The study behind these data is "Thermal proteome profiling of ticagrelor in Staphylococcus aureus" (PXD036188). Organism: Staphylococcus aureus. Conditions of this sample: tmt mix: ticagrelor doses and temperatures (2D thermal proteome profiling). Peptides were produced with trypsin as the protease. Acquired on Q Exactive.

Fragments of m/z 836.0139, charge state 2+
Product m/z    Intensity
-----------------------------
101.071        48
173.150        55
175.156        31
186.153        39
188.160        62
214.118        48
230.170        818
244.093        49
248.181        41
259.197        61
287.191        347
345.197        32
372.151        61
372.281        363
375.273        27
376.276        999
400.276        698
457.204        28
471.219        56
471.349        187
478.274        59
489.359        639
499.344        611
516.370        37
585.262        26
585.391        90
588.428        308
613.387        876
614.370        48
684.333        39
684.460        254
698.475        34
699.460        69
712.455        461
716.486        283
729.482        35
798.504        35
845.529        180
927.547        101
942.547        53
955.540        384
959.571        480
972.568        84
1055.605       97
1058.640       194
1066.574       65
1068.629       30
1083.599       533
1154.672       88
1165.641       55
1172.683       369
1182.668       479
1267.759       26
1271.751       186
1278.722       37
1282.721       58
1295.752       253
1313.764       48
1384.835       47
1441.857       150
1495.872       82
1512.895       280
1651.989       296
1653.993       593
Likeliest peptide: [TMT6plex]-GLVNVNEQVIK[TMT6plex] - firm, 99%
Theoretical neutral mass: 1670.0133 Da; Precursor mass error: -0.0 ppm; Neutral mass: 1670.013 Da; Order taken from the database: none
Assigned peaks: y1 +K[TMT6plex] = 376.28, y2 +I = 489.36, y3 +V = 588.43, y4 +Q = 716.49, y5 +E = 845.53, y6 +N = 959.57, y7 +V = 1058.64, y8 +N = 1172.68, y9 +V = 1271.75, y10 +L = 1384.84, b1 +[TMT6plex]-G = 287.19, b2 +L = 400.28, b3 +V = 499.34, b4 +N = 613.39, b5 +V = 712.46, b7 +NE = 955.54, b8 +Q = 1083.60, b9 +V = 1182.67, b10 +I = 1295.75, y4-H2O = 698.48, y4-NH3 = 699.46, y6-NH3 = 942.55, y8-H2O = 1154.67, b8-NH3 = 1066.57, b9-NH3 = 1165.64, b10-NH3 = 1278.72, a1 = 259.20, a2 = 372.28, a3 = 471.35, a4 = 585.39, a5 = 684.46, a7 = 927.55, a8 = 1055.61, a10 = 1267.76, int. VN = 214.12, int. NE = 244.09, int. NEQ = 372.15, int. NVNE = 457.20, int. VNEQ = 471.22, Imm-Q = 101.07, cleaved tag = 230.17